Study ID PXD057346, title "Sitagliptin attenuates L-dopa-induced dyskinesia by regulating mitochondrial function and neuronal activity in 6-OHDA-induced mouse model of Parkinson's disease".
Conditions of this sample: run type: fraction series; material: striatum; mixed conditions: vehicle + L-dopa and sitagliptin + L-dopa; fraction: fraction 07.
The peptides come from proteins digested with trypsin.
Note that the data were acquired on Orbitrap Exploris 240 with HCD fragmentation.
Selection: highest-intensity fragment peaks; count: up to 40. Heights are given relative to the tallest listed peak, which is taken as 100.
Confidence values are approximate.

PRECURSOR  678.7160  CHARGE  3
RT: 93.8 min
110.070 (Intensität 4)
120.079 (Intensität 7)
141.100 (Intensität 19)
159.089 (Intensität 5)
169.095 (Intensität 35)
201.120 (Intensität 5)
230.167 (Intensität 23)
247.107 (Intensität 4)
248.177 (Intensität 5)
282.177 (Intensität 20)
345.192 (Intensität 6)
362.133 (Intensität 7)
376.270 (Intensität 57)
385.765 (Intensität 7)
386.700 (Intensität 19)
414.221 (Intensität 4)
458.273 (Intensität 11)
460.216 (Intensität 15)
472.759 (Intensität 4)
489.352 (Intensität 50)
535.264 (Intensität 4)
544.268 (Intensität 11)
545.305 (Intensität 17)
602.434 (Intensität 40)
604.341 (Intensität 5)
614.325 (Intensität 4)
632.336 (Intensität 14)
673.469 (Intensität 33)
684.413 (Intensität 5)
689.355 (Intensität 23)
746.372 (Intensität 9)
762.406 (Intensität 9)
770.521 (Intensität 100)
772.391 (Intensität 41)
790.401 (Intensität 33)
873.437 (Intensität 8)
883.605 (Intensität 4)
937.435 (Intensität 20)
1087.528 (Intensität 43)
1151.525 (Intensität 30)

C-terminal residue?
It is lysine (K).

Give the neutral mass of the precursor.
The calculation (m/z − 1.00728) × 3 returns 2033.126 Da.

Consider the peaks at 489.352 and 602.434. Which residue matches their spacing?
Measured gap 113.082 versus residue mass 113.084: a match to leucine or isoleucine (L/I).

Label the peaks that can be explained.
{"int(PA-CO)": 141.100, "int(PA)": 169.095, "int(LS)": 201.120, "whole tag": 230.167, "int(M[Oxidation]V)": 247.107, "int(IPA)": 282.177, "b1": 345.192, "int(M[Oxidation]VD)": 362.133, "y1": 376.270, "y5²⁺": 385.765, "b2": 458.273, "y2": 489.352, "b3": 545.305, "y3": 602.434, "a4": 604.341, "b4-H2O": 614.325, "b4": 632.336, "y4": 673.469, "b5": 689.355, "a6": 762.406, "y5": 770.521, "b6-H2O": 772.391, "b6": 790.401, "b7-CH4SO": 873.437, "y6": 883.605, "b7": 937.435, "b9-CH4SO": 1087.528, "b9": 1151.525}

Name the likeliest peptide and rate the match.
[TMT6plex]-DLSSGTM[Oxidation]VDIPALIK[TMT6plex], confident

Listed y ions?
y1, y2, y3, y4, y5 and y6.